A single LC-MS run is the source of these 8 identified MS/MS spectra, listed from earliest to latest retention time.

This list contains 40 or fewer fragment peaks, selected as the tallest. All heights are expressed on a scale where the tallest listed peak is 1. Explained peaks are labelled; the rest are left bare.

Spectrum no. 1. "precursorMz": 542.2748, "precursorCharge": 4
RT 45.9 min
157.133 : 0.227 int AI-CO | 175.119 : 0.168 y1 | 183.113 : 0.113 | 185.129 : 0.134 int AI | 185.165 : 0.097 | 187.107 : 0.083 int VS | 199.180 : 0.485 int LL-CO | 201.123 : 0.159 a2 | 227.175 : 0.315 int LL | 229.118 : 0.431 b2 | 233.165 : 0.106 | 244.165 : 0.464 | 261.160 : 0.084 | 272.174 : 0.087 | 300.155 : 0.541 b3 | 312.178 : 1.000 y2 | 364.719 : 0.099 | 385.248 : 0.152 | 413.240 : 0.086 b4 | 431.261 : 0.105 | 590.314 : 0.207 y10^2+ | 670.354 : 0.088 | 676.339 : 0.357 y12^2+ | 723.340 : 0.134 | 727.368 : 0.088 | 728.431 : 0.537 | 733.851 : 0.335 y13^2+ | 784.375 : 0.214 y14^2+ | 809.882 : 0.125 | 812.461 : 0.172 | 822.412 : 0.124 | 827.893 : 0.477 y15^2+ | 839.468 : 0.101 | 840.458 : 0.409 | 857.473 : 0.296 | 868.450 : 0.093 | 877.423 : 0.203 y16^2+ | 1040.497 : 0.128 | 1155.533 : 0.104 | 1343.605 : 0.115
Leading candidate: LDAIVSTDGDSDRPLLADHR, very high
Theoretical neutral mass: 2165.0713 Da | Protein's organism: Paracoccus denitrificans

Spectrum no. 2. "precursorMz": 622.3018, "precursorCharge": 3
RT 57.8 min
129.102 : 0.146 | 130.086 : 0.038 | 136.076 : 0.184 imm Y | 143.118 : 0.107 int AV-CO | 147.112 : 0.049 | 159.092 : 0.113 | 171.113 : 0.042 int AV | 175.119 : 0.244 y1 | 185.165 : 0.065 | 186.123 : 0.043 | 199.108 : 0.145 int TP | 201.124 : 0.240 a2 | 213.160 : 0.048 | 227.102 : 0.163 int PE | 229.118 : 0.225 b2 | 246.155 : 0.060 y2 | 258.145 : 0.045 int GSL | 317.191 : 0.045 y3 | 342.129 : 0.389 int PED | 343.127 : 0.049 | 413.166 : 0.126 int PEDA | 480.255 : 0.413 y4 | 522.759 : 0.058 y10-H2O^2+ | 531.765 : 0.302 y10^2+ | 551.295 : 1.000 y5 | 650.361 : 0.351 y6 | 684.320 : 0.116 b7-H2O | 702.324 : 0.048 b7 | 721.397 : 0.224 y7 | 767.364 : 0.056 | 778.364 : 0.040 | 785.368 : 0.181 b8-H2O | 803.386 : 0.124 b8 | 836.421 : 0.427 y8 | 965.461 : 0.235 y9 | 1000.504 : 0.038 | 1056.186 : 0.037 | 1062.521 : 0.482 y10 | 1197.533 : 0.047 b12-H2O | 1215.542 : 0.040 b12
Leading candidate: VETDGSLTPEDAVAYAAR, very high
Theoretical neutral mass: 1863.8850 Da | Protein's organism: Paracoccus denitrificans

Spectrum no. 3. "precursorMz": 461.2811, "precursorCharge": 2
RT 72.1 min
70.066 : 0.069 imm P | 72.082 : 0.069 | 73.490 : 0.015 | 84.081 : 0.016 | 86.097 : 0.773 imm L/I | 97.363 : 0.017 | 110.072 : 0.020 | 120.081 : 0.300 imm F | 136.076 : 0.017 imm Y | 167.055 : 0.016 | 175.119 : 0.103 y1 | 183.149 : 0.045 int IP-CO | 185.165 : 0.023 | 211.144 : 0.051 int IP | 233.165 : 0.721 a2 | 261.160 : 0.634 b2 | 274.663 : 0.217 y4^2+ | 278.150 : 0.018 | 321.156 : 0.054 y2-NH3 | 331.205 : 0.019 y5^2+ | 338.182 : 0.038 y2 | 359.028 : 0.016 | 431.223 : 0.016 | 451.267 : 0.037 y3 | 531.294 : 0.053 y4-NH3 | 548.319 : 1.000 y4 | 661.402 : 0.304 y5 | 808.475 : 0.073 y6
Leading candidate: LFIPIYR, very high
Theoretical neutral mass: 920.5484 Da | Protein's organism: Paracoccus denitrificans

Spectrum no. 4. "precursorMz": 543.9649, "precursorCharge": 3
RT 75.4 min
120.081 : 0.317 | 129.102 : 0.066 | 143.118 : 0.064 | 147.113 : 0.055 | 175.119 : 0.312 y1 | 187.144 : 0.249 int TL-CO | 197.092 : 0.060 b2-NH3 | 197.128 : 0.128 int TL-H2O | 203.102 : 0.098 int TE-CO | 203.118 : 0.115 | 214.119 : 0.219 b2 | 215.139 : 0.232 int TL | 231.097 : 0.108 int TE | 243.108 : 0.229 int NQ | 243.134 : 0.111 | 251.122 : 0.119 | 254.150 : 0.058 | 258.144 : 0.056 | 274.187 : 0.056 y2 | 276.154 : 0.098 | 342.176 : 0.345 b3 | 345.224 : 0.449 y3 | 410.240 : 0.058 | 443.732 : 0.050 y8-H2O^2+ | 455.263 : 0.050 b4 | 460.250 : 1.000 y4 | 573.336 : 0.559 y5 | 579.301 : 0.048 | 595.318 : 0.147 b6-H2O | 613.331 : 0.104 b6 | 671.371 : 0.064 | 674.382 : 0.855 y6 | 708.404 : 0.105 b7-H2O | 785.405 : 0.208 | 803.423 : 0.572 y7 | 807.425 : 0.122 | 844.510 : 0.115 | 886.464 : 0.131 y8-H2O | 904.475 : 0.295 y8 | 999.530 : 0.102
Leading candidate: VNQIGTLTETLDAVR, very high
Theoretical neutral mass: 1628.8733 Da | Protein's organism: Paracoccus denitrificans

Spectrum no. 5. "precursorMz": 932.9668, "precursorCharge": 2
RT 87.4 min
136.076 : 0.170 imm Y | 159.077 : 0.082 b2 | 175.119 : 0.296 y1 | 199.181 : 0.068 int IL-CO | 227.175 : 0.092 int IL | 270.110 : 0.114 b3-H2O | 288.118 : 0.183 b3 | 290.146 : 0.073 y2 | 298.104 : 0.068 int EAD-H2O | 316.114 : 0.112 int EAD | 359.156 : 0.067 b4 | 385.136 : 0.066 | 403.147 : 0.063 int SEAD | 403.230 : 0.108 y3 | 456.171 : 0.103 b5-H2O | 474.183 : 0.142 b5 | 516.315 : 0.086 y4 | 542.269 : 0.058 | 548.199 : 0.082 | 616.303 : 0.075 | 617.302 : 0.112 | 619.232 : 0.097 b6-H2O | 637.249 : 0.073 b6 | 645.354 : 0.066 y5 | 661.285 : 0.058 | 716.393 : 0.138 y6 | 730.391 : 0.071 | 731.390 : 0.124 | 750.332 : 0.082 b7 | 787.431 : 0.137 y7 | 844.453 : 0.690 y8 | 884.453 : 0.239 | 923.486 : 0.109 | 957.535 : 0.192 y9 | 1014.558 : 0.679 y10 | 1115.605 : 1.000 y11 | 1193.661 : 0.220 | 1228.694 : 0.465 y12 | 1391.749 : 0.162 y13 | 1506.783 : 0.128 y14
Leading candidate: ASEADYLTGLGAAEILDR, very high
Theoretical neutral mass: 1863.9214 Da | Protein's organism: Paracoccus denitrificans

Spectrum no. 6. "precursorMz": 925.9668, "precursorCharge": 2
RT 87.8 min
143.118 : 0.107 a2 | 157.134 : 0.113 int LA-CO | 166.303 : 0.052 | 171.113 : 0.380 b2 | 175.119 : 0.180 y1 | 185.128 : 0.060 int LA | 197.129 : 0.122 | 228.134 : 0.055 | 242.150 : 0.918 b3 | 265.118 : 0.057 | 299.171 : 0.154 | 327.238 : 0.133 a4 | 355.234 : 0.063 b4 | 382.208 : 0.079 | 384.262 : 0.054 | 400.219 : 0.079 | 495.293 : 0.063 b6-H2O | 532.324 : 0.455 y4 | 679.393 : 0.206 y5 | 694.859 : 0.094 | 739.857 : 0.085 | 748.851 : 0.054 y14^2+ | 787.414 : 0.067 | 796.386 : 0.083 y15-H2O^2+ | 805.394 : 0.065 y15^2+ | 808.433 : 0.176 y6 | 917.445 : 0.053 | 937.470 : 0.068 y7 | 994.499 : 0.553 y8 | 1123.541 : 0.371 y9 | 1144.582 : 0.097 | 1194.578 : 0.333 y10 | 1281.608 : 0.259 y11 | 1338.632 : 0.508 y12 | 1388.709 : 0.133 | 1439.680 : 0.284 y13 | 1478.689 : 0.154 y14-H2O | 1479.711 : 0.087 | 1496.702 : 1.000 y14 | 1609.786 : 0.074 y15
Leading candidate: GLAIGTGSAEGEEFPLFR, very high
Theoretical neutral mass: 1849.9210 Da | Protein's organism: Paracoccus denitrificans

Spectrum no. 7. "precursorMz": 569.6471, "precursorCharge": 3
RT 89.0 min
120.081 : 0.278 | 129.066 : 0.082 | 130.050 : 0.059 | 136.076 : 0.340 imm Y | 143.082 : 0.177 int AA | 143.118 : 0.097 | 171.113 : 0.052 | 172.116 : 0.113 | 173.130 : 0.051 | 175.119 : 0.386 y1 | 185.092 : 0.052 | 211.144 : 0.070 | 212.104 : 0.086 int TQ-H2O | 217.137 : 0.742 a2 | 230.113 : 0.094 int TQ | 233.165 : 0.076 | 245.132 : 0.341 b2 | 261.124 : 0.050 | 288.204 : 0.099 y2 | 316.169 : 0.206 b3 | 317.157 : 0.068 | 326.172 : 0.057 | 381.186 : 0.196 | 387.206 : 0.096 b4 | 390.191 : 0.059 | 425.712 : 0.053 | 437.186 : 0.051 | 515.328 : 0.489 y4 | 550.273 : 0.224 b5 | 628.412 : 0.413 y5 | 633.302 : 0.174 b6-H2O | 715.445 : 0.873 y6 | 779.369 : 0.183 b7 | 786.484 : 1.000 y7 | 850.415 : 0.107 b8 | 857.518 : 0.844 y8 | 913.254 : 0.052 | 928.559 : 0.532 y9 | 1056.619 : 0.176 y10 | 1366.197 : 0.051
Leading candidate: MLAAYTQAAASLNLLR, very high
Theoretical neutral mass: 1705.9185 Da | Protein's organism: Paracoccus denitrificans

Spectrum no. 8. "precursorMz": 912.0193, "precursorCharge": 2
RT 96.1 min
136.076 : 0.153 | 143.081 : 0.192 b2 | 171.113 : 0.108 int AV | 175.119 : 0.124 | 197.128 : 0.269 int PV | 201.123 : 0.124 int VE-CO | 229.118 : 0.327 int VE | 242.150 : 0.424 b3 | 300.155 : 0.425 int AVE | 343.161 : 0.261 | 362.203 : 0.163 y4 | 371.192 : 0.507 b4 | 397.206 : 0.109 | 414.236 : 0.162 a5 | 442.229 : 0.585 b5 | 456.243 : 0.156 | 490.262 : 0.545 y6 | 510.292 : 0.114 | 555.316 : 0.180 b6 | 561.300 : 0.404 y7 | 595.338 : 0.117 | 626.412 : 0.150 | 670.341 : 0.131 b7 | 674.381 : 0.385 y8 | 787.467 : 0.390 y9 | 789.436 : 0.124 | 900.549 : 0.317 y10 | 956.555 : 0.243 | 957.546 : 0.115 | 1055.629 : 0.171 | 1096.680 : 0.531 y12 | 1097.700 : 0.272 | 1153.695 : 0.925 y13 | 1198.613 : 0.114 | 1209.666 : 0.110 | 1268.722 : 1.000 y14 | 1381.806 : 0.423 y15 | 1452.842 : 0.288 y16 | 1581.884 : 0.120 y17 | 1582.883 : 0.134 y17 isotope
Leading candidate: AAVEALDGPVLLLAGAGTGK, very high
Theoretical neutral mass: 1822.0200 Da | Protein's organism: Paracoccus denitrificans

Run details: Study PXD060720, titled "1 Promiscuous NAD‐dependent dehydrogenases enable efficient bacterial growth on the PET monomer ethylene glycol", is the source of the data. Material from Paracoccus denitrificans SD1 was analysed. For digestion, trypsin was used. Fragmentation by HCD; spectra measured on Orbitrap Exploris 480.